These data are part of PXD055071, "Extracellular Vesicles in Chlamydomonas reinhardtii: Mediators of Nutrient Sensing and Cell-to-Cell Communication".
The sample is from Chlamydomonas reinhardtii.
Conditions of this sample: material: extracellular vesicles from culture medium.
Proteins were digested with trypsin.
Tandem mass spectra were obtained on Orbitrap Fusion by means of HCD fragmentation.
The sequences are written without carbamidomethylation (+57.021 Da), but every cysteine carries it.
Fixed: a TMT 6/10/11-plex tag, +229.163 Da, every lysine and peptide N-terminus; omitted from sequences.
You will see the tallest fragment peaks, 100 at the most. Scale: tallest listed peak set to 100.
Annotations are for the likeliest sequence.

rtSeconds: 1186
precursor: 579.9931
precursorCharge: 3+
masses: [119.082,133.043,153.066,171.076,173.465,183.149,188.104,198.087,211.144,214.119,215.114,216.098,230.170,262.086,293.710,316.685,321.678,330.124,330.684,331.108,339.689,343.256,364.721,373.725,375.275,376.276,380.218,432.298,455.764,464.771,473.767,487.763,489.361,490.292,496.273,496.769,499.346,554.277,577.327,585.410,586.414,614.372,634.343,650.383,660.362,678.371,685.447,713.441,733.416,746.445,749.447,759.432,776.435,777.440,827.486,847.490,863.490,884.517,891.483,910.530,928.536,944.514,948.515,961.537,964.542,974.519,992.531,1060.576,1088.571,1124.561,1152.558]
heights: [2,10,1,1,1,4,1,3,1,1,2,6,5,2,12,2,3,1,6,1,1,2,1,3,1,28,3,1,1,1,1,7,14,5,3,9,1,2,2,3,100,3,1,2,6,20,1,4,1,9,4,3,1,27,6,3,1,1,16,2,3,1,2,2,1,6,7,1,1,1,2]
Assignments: 133.043: immonium C(cam) | 183.149: int(PI-28) | 188.104: int(NT-28) | 198.087: int(NT-18) | 211.144: int(PI) | 214.119: int(VN) | 216.098: int(NT) | 230.170: tag ion | 262.086: int(TC) | 293.710: y3(2+) | 343.256: b1 | 373.725: y4(2+) | 376.276: y1 | 489.361: y2 | 490.292: b2 | 577.327: b3 | 586.414: y3 | 614.372: b4-64 | 660.362: b4-18 | 678.371: b4 | 713.441: b5-64 | 746.445: y4 | 749.447: a5 | 759.432: b5-18 | 777.440: b5 | 827.486: b6-64 | 847.490: y5 | 863.490: a6 | 891.483: b6 | 928.536: b7-64 | 944.514: y6-17 | 961.537: y6 | 964.542: a7 | 974.519: b7-18 | 992.531: b7 | 1088.571: b8-64 | 1124.561: a8 | 1152.558: b8
Candidate: LM[Oxidation]STVNTCPIK - 0.99
Modified residues: oxidation on M2
Molecular formula: C69[13C]8H134N16[15N]2O22S2
Matched intensity: 82%
Cleavages seen: 10 of 10
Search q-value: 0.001
Source protein: Uncharacterized protein (CHLRE_11g467725v5, A8JEF5)
Species: Chlamydomonas reinhardtii
Precursor neutral mass: 1736.957 Da
Stretches of unproven order: none